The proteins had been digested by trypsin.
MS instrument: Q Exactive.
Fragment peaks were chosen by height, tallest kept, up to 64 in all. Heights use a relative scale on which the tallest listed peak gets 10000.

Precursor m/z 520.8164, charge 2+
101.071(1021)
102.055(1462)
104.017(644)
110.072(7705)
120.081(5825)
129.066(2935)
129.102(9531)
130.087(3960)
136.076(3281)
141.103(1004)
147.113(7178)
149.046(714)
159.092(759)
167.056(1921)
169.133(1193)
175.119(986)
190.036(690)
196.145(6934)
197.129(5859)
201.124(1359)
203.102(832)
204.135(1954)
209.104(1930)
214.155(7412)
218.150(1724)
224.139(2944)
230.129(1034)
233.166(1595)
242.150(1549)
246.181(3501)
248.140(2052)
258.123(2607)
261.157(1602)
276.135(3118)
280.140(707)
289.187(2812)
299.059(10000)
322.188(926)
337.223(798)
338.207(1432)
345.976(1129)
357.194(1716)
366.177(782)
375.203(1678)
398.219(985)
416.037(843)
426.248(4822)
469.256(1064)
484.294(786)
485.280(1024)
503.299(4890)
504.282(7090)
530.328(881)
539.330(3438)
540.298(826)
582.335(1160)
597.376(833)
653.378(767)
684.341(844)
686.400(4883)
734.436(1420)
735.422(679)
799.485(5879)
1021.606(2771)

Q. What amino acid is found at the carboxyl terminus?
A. Lysine, written K.

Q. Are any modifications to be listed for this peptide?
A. The answer is no.

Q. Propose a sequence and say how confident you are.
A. {"QILFIHAAK": "99%"}

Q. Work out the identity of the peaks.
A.
101.071	a1
110.072	imm H
120.081	imm F
129.102	y1-H2O
130.087	y1-NH3
147.113	y1
201.124	y2-NH3
209.104	internal HA
214.155	a2
218.150	y2
224.139	b2-H2O
242.150	b2
280.140	internal HAA
289.187	y3
322.188	internal IHA
337.223	b3-H2O
338.207	b3-NH3
398.219	internal FIH
426.248	y4
469.256	internal FIHA
484.294	b4-H2O
485.280	b4-NH3
539.330	y5
597.376	b5-H2O
686.400	y6
734.436	b6-H2O
735.422	b6-NH3
799.485	y7

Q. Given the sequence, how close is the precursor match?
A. theoretical_mz=520.8162; error=+0.4 ppm.